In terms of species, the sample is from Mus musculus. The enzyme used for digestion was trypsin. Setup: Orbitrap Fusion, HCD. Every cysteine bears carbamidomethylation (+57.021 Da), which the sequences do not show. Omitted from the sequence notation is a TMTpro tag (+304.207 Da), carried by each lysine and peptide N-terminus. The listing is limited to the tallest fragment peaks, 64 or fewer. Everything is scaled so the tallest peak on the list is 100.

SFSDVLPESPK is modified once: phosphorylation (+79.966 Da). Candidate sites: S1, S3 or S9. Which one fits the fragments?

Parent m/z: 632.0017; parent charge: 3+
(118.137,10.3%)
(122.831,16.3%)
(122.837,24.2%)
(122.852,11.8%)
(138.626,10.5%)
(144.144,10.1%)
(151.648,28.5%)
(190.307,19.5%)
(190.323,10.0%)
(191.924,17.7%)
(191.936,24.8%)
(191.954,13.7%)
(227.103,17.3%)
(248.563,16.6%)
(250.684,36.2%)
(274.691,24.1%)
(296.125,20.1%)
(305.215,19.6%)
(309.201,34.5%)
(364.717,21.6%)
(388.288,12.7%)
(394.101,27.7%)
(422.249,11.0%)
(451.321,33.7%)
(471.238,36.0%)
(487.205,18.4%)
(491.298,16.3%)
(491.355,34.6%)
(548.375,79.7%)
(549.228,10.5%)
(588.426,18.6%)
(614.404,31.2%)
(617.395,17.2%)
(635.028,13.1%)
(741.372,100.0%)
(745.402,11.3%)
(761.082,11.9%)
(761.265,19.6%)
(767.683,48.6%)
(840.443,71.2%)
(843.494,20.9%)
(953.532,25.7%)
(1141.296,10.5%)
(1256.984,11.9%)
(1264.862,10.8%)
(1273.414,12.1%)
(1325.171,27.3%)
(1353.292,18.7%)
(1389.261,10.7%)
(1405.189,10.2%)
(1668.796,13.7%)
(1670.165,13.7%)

site: S9 | peptide: SFSDVLPES(+79.97)PK. What is seen for y5²⁺ at 471.238, b4 at 741.372 and b5 at 840.443 fits S9 and does not fit S3. Looking at y5²⁺ at 471.238, b4 at 741.372 and b5 at 840.443, the match is with S9, not with S1.

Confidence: confident
Ions assigned: 274.691 y2²⁺ | 305.215 intact tag | 309.201 y3-H3PO4²⁺ | 394.101 PES(+79.97) internal | 422.249 y5-H3PO4²⁺ | 451.321 y1 | 471.238 y5²⁺ | 548.375 y2 | 617.395 y3-H3PO4 | 741.372 b4 | 840.443 b5 | 843.494 y5-H3PO4 | 953.532 b6